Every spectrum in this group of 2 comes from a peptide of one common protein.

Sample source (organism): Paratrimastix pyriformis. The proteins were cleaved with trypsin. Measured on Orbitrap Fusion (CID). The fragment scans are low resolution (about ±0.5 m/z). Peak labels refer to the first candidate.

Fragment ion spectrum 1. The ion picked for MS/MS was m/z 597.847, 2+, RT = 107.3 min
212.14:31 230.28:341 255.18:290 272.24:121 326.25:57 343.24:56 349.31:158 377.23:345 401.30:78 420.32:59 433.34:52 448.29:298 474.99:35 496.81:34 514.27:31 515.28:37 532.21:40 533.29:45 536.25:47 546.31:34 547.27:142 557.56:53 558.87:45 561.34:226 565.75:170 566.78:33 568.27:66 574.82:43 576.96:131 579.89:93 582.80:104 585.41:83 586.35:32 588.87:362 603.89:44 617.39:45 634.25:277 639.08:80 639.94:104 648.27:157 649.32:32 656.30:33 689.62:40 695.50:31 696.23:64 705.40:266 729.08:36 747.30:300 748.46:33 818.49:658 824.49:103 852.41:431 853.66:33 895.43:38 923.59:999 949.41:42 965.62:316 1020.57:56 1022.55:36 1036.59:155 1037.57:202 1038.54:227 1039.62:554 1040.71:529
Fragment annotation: 923.59 = b(7) | 818.49 = y(8) | 852.41 = b(6) | 588.87 = p-H2O^2 | 377.23 = b(1) | 747.30 = y(7) | 448.29 = b(2) | 255.18 = y(2)-NH3 | 634.25 = y(6) | 705.40 = b(5) | 561.34 = b(3) | 349.31 = a(1) | 648.27 = b(4) | 547.27 = y(5) | 272.24 = y(2) | 824.49 = a(6) | 420.32 = a(2) | 326.25 = y(3)-NH3 | 343.24 = y(3) | 1020.57 = b(8) | 533.29 = a(3) | 617.39 = y(6)-NH3 | 748.46 = y(7) iso1 | 649.32 = b(4) iso1
Best hit: [+229.1629]-FALSGFAPR
Estimated probability: 99%
Not ruled out: nothing close

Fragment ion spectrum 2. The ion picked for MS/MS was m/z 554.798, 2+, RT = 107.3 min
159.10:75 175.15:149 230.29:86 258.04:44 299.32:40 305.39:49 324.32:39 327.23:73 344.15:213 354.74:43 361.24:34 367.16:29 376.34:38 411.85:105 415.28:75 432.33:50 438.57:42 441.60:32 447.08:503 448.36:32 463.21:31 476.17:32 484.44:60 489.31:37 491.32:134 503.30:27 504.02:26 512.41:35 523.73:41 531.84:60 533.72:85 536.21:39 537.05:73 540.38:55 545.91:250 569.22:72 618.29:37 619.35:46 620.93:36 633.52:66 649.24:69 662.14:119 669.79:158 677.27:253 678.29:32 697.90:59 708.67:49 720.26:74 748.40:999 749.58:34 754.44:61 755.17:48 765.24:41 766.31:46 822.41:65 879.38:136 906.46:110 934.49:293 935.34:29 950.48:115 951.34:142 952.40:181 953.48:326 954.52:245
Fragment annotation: 748.40 = b(5) | 934.49 = b(6) | 677.27 = b(4) | 545.91 = p-H2O^2 | 344.15 = b(2) or y(2)-NH3 | 175.15 = y(1) | 491.32 = b(3) | 906.46 = a(6) | 411.85 = y(6)^2 | 159.10 = immonium W | 415.28 = y(3)-NH3 | 822.41 = y(6) | 432.33 = y(3) | 618.29 = y(4) | 749.58 = b(5) iso1 | 361.24 = y(2) | 678.29 = b(4) iso1 | 463.21 = a(3) | 935.34 = b(6) iso1
Best hit: [+229.1629]-GGFWAWR
Estimated probability: 99%
Not ruled out: nothing close

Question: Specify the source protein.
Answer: Leucine-rich repeat and WD repeat-containing protein 1 (PAPYR_3887, A0ABQ8UNY5).

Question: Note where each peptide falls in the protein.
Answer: GGFWAWR (116-122), FALSGFAPR (871-879).

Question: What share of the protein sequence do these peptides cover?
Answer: Out of 1120 residues, 16; that is 1%.